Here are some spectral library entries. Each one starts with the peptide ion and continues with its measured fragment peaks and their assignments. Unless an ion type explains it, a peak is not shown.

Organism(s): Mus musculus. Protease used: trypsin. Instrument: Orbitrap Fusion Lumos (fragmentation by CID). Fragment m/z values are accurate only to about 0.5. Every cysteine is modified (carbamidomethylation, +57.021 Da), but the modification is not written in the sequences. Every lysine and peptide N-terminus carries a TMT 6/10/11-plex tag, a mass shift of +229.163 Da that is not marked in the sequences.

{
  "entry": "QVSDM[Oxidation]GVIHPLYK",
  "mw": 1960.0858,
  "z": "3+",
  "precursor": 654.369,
  "peak_list": [[749.45,100,"y4"],[606.77,53,"b9 2+"],[1075.51,31,"b8"],[750.46,25,"y4 isotope"],[539.30,17,"y2"],[962.37,17,"b7"],[1076.49,13,"b8 isotope"],[375.20,13,"y4 2+"],[443.71,11,"y5 2+"],[481.80,9,"b7 2+"],[886.47,7,"y5"],[863.34,6,"b6"],[659.25,6,"b4"]]
}
Est. probability: 0.99